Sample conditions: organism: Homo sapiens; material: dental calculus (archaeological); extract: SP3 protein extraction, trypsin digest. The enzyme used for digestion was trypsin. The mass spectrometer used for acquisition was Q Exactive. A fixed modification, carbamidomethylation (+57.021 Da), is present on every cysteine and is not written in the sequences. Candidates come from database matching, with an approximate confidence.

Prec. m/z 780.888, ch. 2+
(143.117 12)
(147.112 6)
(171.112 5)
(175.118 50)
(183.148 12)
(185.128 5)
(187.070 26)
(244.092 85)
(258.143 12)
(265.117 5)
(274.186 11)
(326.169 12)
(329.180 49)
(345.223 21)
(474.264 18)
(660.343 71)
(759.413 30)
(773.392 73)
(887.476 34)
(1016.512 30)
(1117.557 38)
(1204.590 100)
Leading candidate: GEGLSTEQVWEAVR, 0.99
Mods: none
Elemental formula: C67H105N19O24
Calculated monoisotopic mass: 1559.7580 Da
Matched intensity: 77%
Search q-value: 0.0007
Assignments:
1204.590,y10
244.092,b3
660.343,y5
175.118,y1
1117.557,y9
887.476,y7
759.413,y6
1016.512,y8
187.070,b2
345.223,y3
474.264,y4
143.117,int(GL-CO)
258.143,int(GLS)
274.186,y2
171.112,int(GL)